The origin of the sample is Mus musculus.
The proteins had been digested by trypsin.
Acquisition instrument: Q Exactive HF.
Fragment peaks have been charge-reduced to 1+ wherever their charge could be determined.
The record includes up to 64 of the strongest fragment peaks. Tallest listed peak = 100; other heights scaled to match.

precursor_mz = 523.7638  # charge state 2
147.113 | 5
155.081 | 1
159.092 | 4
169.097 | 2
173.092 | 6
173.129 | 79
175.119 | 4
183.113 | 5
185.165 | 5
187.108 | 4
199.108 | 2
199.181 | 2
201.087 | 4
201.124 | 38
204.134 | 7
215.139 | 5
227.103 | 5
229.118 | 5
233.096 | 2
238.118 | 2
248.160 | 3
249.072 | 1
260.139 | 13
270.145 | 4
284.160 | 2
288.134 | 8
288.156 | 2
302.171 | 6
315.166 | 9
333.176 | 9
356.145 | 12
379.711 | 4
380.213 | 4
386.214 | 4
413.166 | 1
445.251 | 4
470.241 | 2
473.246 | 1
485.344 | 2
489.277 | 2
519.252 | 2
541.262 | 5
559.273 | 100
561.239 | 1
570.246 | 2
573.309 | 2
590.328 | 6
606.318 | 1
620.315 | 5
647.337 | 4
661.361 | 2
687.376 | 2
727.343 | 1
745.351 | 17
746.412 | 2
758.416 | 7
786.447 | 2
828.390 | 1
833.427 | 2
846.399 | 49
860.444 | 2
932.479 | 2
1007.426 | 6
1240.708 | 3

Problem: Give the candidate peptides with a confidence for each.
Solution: TVTWPEEGK
Match confidence: 99%

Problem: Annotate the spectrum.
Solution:
ion	m/z
y1	147.113
W immonium	159.092
a2	173.129
b2-H2O	183.113
y2-NH3	187.108
int(PE-CO)	199.108
b2	201.124
y2	204.134
int(PE)	227.103
int(TW-CO)	260.139
b3-H2O	284.160
int(TW)	288.134
b3	302.171
y3-H2O	315.166
y3	333.176
int(PEE)	356.145
int(PEEG)	413.166
b4-H2O	470.241
y5-H2O	541.262
y5	559.273
y6-H2O	727.343
y6	745.351
y7-H2O	828.390
y7	846.399

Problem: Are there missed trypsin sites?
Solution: It has none.

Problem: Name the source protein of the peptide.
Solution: Serine/threonine-protein phosphatase 1 regulatory subunit 10 (Ppp1r10, Q80W00), residues 398 to 406.

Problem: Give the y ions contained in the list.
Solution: y1, y2, y3, y5, y6 and y7.

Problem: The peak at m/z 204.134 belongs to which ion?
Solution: The identity of the m/z 204.134 peak is y2: the last 2 residues (GK), charge 1+.